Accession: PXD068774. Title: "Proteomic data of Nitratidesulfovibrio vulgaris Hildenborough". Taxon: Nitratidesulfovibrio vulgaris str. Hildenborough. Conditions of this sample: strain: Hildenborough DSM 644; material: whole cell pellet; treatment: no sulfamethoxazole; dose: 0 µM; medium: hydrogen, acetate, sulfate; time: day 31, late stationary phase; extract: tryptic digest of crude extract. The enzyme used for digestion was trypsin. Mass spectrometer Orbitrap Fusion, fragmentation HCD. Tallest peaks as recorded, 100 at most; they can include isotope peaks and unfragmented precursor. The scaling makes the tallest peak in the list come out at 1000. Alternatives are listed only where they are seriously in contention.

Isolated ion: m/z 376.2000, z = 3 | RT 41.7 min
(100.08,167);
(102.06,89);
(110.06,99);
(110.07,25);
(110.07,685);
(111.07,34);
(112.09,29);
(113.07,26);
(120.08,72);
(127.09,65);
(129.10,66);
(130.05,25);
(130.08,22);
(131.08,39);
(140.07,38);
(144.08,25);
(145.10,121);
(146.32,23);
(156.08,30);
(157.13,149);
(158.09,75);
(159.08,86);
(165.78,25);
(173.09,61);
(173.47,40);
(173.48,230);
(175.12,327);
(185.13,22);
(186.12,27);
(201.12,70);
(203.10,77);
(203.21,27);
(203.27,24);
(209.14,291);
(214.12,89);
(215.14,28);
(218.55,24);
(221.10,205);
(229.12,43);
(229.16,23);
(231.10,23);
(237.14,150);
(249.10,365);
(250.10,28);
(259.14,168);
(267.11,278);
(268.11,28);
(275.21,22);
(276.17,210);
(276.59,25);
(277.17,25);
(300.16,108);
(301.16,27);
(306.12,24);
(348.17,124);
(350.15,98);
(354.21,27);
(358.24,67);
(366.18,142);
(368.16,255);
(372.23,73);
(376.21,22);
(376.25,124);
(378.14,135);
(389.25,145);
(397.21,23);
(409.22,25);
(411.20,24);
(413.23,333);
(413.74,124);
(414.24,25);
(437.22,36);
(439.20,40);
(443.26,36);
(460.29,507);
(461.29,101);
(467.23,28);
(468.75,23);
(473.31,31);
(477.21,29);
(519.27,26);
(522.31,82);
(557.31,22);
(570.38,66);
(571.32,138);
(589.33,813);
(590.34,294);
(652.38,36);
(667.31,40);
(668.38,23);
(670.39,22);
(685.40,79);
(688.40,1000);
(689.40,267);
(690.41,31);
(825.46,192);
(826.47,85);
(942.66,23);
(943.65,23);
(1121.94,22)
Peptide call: ATEHVEALTR [firm, 99%]
Matched intensity: 78%; Bond coverage: 8 of 9; Source protein: Phage shock protein A (pspA, Q726W8); Residues: 97-106; Taxon: Nitratidesulfovibrio vulgaris; Neutral mass: 1125.578 Da; Residues whose order the peaks leave open: A1-T2
Identified fragments: 688.40: y6 | 589.33: y5 | 110.07: Imm-H | 460.29: y4 | 249.10: int. EH-H2O | 413.23: y7++ | 175.12: y1 | 590.34: y5 isotope | 209.14: int. HV-CO | 267.11: int. EH | 689.40: y6 isotope | 368.16: int. TEH | 276.17: y2 | 825.46: y7 | 259.14: y2-NH3 | 237.14: int. HV | 157.13: int. AL-CO | 389.25: y3 | 366.18: int. EHV | 571.32: y5-H2O | 413.74: y7++ isotope | 348.17: int. EHV-H2O | 145.10: a2 | 300.16: int. VEA | 461.29: y4 isotope | 350.15: int. TEH-H2O | 102.06: Imm-E | 826.47: y7 isotope | 203.10: int. TE-CO | 158.09: y1-NH3 | 372.23: y3-NH3 | 201.12: int. VE-CO | 173.09: b2 | 229.12: int. VE | 667.31: b6 | 439.20: b4 | 437.22: int. HVEA | 443.26: y4-NH3 | 111.07: Imm-H isotope | 690.41: y6 2nd isotope | 112.09: Imm-R-NH3 | 268.11: int. EH isotope | 250.10: int. EH-H2O isotope | 467.23: int. TEHV | 215.14: int. LT | 186.12: y3-H2O++ | 301.16: int. VEA isotope | 519.27: y9-H2O++ | 414.24: y7++ 2nd isotope | 277.17: y2 isotope | 411.20: a4 | 468.75: y8-H2O++ | 231.10: int. TE | 185.13: int. AL | 670.39: y6-H2O | 130.08: y2-NH3++